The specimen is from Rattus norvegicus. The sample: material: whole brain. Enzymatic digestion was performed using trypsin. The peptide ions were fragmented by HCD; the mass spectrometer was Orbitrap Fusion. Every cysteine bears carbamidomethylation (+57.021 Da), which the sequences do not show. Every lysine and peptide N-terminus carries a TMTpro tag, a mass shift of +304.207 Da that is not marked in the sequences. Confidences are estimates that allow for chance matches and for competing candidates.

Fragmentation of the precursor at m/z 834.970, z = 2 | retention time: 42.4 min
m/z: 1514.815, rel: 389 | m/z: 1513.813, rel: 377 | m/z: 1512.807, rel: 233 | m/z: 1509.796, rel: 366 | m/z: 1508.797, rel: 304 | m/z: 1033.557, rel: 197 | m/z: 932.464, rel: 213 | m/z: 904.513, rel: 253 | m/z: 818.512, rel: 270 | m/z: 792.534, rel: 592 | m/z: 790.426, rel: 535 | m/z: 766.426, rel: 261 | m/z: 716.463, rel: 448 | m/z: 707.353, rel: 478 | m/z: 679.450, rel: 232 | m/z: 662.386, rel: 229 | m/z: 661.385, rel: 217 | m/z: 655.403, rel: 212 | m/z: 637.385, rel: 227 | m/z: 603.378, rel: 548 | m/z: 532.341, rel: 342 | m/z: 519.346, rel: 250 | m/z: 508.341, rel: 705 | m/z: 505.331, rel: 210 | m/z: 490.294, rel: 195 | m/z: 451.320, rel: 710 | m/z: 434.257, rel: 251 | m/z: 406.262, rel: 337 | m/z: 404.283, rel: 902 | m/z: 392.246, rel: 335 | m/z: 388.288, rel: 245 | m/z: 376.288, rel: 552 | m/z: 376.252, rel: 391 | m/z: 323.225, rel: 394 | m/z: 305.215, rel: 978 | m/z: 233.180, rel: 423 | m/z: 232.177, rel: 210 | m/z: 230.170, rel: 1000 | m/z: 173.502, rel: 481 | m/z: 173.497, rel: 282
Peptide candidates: {"VQEEIEEGK": "confident"}
Modifications: only the fixed ones
Molecular formula: C60[13C]14H123N13[15N]4O25
Backbone bonds with an ion: 8 of 8
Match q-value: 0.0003
Fragment ions: 305.215 -> whole tag; 376.288 -> a1; 404.283 -> b1; 451.320 -> y1; 508.341 -> y2; 532.341 -> b2; 637.385 -> y3; 661.385 -> b3; 766.426 -> y4; 790.426 -> b4